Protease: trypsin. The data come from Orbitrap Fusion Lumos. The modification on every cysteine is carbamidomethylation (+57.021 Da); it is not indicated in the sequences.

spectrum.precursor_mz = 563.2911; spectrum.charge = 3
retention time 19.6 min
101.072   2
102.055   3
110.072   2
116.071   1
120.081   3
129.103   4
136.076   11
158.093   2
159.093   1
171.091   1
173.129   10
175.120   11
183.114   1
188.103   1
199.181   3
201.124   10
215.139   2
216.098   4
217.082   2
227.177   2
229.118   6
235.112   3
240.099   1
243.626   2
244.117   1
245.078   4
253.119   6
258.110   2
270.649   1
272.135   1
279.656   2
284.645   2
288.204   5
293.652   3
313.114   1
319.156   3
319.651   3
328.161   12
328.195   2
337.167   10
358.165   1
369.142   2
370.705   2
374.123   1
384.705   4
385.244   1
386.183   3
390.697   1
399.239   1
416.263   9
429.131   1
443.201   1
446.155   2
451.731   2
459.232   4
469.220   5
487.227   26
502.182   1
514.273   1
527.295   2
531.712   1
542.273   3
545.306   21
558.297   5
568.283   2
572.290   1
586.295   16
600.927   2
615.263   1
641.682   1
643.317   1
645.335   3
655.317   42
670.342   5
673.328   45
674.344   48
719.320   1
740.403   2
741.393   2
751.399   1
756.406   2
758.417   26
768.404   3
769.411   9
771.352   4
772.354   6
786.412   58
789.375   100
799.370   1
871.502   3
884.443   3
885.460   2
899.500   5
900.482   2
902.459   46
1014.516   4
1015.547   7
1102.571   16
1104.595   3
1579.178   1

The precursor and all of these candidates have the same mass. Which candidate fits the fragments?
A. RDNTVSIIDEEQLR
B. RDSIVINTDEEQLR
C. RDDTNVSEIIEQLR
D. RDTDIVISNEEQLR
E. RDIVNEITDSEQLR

A

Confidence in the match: very high, 99%
Ions assigned: Q immonium = 101.072, E immonium = 102.055, y1-NH3 = 158.093, TV-CO internal = 173.129, y1 = 175.120, TV-H2O internal = 183.114, NT-CO internal = 188.103, II-CO internal = 199.181, TV internal = 201.124, NT internal = 216.098, DE-CO internal = 217.082, II internal = 227.177, ID internal = 229.118, b4-H2O^2+ = 235.112, EQ-H2O internal = 240.099, b4^2+ = 244.117, DE internal = 245.078, EQ internal = 258.110, b2 = 272.135, b5-H2O^2+ = 284.645, y2 = 288.204, b5^2+ = 293.652, b6-H2O^2+ = 328.161, b6^2+ = 337.167, DEE internal = 374.123, b7-H2O^2+ = 384.705, b3 = 386.183, y3-NH3 = 399.239, y3 = 416.263, y7^2+ = 451.731, a4 = 459.232, b4-H2O = 469.220, b4 = 487.227, DEEQ internal = 502.182, y4-H2O = 527.295, y4 = 545.306, a5 = 558.297, b5-H2O = 568.283, b10^2+ = 572.290, b5 = 586.295, a6 = 645.335, b6-H2O = 655.317, b6 = 673.328, y5 = 674.344, a7 = 758.417, b7-H2O = 768.404, y6-NH3 = 772.354, b7 = 786.412, y6 = 789.375, a8 = 871.502, y7-H2O = 884.443, b8 = 899.500, y7 = 902.459, b9 = 1014.516, y8 = 1015.547, y9 = 1102.571